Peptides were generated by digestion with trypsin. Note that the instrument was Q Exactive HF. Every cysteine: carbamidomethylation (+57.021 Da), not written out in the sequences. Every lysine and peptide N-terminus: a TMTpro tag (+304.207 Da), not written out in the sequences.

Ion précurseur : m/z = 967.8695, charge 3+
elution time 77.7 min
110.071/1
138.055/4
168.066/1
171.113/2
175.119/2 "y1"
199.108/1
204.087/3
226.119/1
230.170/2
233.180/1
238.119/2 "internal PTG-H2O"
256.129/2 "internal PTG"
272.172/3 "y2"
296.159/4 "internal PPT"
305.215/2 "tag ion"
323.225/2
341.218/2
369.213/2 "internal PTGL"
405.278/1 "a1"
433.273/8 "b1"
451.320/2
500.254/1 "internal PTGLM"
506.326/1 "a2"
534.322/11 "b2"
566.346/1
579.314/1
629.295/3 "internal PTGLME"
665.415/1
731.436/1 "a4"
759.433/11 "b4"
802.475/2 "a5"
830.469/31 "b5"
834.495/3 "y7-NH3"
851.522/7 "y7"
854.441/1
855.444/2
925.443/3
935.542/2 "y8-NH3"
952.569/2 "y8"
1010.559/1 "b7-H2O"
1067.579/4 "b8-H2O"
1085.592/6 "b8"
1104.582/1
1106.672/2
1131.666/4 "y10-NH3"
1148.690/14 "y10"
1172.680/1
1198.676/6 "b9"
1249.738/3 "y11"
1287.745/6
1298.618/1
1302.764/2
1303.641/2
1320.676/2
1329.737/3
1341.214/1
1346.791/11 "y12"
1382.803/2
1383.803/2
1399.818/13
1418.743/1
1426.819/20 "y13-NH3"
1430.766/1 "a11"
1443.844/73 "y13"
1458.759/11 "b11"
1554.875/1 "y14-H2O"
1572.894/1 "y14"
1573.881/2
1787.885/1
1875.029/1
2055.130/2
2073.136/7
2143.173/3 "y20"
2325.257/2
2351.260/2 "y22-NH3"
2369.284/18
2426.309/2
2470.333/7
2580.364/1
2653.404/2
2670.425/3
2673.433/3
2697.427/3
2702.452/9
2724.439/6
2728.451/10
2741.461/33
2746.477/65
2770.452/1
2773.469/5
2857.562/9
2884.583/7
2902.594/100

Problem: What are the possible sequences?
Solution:
1. QTPQAPTGLMEPPTPVTPVVQRPR (99%)

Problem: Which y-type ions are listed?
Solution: y1, y2, y7, y8, y10, y11, y12, y13, y14 and y20.

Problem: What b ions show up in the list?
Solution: b1, b2, b4, b5, b8, b9 and b11.

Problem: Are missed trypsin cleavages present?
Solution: There are none.

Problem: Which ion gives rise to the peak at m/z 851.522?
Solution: At m/z 851.522: y7, corresponding to the last 7 residues (PVVQRPR), charge 1+.